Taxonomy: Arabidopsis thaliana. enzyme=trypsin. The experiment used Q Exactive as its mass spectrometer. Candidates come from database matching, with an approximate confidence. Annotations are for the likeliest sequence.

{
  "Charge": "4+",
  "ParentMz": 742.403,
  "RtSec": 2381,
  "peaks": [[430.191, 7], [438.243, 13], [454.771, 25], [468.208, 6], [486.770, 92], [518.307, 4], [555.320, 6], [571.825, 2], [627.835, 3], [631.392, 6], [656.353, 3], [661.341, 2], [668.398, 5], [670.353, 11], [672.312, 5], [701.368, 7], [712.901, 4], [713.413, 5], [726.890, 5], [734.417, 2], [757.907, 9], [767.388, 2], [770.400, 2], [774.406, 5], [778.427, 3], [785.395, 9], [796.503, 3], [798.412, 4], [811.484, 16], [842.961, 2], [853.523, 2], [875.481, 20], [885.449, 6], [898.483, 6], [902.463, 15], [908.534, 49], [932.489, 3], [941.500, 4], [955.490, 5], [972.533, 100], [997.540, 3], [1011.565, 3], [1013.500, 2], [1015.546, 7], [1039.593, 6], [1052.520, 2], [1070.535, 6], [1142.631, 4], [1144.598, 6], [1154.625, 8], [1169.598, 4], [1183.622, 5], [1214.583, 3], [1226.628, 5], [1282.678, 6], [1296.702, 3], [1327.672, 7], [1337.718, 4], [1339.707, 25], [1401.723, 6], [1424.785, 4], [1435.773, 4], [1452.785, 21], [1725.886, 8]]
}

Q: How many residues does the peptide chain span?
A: The peptide has 29 residues.

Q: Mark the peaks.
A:
| m/z | ion |
|---|---|
| 518.307 | y_5 |
| 631.392 | y_6 |
| 778.427 | y_7 |
| 875.481 | y_8 |
| 438.243 | y_8++ |
| 972.533 | y_9 |
| 486.770 | y_9++ |
| 1142.631 | y_11 |
| 571.825 | y_11++ |
| 1401.723 | y_14 |
| 701.368 | y_14++ |
| 757.907 | y_15++ |
| 842.961 | y_17++ |
| 555.320 | b_6 |
| 668.398 | b_7 |
| 796.503 | b_8 |
| 853.523 | b_9 |
| 1039.593 | b_10 |
| 1154.625 | b_11 |
| 1282.678 | b_12 |
| 1339.707 | b_13 |
| 670.353 | b_13++ |
| 1452.785 | b_14 |
| 726.890 | b_14++ |
| 941.500 | b_19++ |
| 811.484 | y_8-CH4SO |
| 908.534 | y_9-CH4SO |
| 454.771 | y_9-CH4SO++ |
| 1327.672 | y_13-NH3 |
| 1337.718 | y_14-CH4SO |
| 898.483 | y_18-NH3++ |
| 1435.773 | b_14-NH3 |
| 932.489 | b_19-H2O++ |

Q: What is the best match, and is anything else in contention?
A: IGVGEVIKGWDQGILGSDGIPPM[+15.9949]LTGGKR (99%)

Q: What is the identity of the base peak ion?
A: m/z 972.533 is y_9: the last 9 residues (PPMLTGGKR), charge 1+.

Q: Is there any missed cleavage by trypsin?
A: 2 missed, following K8 and K28.

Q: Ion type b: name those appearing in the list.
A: b6, b7, b8, b9, b10, b11, b12, b13, b14 and b19.

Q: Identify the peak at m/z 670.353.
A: The peak at m/z 670.353 is assigned to b_13++, which represents the first 13 residues (IGVGEVIKGWDQG), charge 2+.